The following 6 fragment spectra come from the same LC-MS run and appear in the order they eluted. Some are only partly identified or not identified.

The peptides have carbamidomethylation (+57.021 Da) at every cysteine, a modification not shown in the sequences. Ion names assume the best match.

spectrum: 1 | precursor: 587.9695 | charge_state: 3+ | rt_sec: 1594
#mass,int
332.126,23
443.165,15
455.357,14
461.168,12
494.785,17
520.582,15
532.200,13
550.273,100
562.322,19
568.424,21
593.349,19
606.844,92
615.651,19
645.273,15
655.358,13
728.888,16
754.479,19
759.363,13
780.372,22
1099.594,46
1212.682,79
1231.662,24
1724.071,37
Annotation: 568.42 -> b5, 754.48 -> b7 +AD, 1099.59 -> b10 +CGQ, 1212.68 -> b11 +L, 606.84 -> b11^2+, 728.89 -> b13^2+ +PM(ox), 332.13 -> int(PM(ox)S), 461.17 -> int(PM(ox)SE)
Potential peptides:
  KKVVIADCGQLPM(ox)SEA: 0.90
Elemental formula: C74H128N20O25S2
Source protein: Photosynthetic NDH subunit of lumenal location 5, chloroplastic (PNSL5, Q9ASS6)
Location: 244-259
Protein's organism: Arabidopsis thaliana

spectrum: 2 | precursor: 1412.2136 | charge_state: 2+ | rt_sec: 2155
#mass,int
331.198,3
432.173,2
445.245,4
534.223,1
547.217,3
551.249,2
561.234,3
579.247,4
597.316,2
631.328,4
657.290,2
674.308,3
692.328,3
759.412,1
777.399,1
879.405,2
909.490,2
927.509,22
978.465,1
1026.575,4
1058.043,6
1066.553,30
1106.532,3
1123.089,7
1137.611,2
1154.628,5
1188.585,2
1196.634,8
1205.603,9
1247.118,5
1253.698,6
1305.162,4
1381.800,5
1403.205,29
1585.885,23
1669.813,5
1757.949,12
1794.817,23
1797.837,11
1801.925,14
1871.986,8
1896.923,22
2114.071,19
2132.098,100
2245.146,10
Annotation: 331.20 -> y3 +PSK, 445.25 -> y4 +N, 631.33 -> y5 +W, 759.41 -> y6 +K, 927.51 -> y8 +PA, 1026.58 -> y9 +V, 1154.63 -> y10 +Q, 1253.70 -> y11 +V, 1381.80 -> y12 +K, 1585.89 -> y14 +GF, 1757.95 -> y16 +GD, 1871.99 -> y17 +N, 2132.10 -> y19 +PY, 1066.55 -> y19^2+, 2245.15 -> y20 +L, 1123.09 -> y20^2+, 1196.63 -> y21^2+ +F, 432.17 -> b4, 579.25 -> b5 +F, 692.33 -> b6 +L, 1669.81 -> b15, 1797.84 -> b16 +Q, 1896.92 -> b17 +V, 1247.12 -> b22^2+, 909.49 -> y8-H2O, 1137.61 -> y10-NH3, 2114.07 -> y19-H2O, 1058.04 -> y19-NH3^2+, 561.23 -> b5-H2O, 674.31 -> b6-H2O, 551.25 -> a5, 1403.21 -> p-H2O^2+, 547.22 -> int(PYNGD), 597.32 -> int(PAKWN)
Potential peptides:
  TNTDFLPYNGDGFKVQVPAKWNPSK: 0.99
Elemental formula: C130H191N33O38
Source protein: Oxygen-evolving enhancer protein 2-1, chloroplastic (PSBP1, Q42029)
Location: 91-115
Protein's organism: Arabidopsis thaliana

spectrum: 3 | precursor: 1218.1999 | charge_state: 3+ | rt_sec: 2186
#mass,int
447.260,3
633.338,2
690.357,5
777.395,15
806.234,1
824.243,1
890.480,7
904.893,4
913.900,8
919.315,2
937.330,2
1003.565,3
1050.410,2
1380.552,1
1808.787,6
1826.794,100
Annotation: 913.90 -> y17^2+, 1826.79 -> b15, 1808.79 -> y17-H2O, 904.89 -> y17-H2O^2+
Potential peptides:
  EDGWMEIELGEFFNEGGLM(ox)SSDEIEMSALENK: 0.30
  EDGWMEIELGEFFNEGGLMSSDEIEM(ox)SALENK: 0.20
  EDGWM(ox)EIELGEFFNEGGLMSSDEIEMSALENK: 0.05

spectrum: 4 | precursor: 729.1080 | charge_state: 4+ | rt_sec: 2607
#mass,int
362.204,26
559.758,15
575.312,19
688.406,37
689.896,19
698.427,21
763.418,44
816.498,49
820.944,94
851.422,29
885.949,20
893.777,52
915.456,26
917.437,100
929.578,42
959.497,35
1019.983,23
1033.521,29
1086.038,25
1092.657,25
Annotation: 362.20 -> y4, 575.31 -> y6 +VN, 688.41 -> y7 +L, 816.50 -> y8 +K, 929.58 -> y9 +I, 1092.66 -> y10 +Y, 689.90 -> y13^2+ +TNA, 763.42 -> y14^2+ +F, 820.94 -> y15^2+ +D, 893.78 -> y23^3+, 917.44 -> y24^3+ +A, 851.42 -> b21^3+
Potential peptides:
  YAEDQDKFFEDFTNAYIKLVNSGAK: 0.90
Elemental formula: C133H193N31O43
Source protein: Putative L-ascorbate peroxidase 6 (APX6, Q8GY91)
Location: 301-325
Protein's organism: Arabidopsis thaliana

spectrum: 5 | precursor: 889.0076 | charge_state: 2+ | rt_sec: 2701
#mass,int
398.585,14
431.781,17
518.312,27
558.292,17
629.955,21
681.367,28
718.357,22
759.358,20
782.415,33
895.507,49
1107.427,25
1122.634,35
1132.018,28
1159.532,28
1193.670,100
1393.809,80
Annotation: 518.31 -> y4, 681.37 -> y5 +Y, 782.42 -> y6 +T, 895.51 -> y7 +L, 1122.63 -> y9 +NL, 1193.67 -> y10 +A, 1393.81 -> y12 +SL
Potential peptides:
  AVNVSLANLLTYPFVR: 0.90
Elemental formula: C83H133N21O22

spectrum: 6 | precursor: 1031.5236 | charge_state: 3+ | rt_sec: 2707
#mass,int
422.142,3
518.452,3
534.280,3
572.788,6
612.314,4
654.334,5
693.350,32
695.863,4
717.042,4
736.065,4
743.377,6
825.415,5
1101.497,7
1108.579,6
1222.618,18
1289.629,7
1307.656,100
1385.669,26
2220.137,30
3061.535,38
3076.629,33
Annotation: 825.42 -> y7, 1307.66 -> y12, 654.33 -> y12^2+, 1108.58 -> b12, 1222.62 -> b13 +N, 1385.67 -> b14 +Y, 1289.63 -> y12-H2O
Potential peptides:
  GPSPPVGFQVAANYVAMVPSGQIFDSSLEK: 0.60

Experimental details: Organism(s): Arabidopsis thaliana. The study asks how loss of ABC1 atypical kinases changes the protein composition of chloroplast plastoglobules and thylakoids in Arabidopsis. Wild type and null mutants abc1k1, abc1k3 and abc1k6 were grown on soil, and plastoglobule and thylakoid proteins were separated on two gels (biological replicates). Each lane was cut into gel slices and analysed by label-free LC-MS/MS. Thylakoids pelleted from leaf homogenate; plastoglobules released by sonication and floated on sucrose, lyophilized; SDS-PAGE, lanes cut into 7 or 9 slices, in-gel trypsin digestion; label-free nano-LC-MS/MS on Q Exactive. Sample conditions: strain: Col-0; time: 2.5 weeks growth; medium: soil, 16 hour photoperiod. The protease used was trypsin. Note that the instrument was Q Exactive.